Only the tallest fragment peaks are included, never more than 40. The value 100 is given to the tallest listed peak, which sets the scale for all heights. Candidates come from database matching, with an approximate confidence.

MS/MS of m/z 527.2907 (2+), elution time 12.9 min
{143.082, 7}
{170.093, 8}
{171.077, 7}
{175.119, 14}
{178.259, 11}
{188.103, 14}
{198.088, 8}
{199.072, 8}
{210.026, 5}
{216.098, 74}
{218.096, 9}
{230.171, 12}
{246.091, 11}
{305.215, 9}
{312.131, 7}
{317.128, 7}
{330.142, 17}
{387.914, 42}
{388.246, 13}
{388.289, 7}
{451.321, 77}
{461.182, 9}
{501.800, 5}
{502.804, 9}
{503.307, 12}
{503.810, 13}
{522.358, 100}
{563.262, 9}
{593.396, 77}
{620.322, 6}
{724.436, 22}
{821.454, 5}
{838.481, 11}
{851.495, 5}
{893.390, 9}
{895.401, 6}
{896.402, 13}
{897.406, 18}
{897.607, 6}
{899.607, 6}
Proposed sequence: NTNMAAK[TMTpro]
Probability correct: 99%
Formula: C37[13C]7H77N11[15N]2O14S; Matched intensity: 67%; Cleavages seen: 5 of 6; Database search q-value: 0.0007
Assigned peaks: 522.358 -> y2+ | 593.396 -> y3+ | 451.321 -> y1+ | 216.098 -> b2+ | 724.436 -> y4+ | 330.142 -> b3+ | 188.103 -> a2+ | 838.481 -> y5+ | 246.091 -> NM internal | 461.182 -> b4+ | 218.096 -> NM-CO internal | 305.215 -> tag ion | 198.088 -> b2-H2O+ | 199.072 -> b2-NH3+ | 143.082 -> AA internal | 317.128 -> NMA internal | 312.131 -> b3-H2O+ | 821.454 -> y5-NH3+

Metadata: Sample from Mus musculus. Sample conditions: material: heart. The peptides result from digestion with trypsin. Instrument: Orbitrap Fusion Lumos (fragmentation by HCD).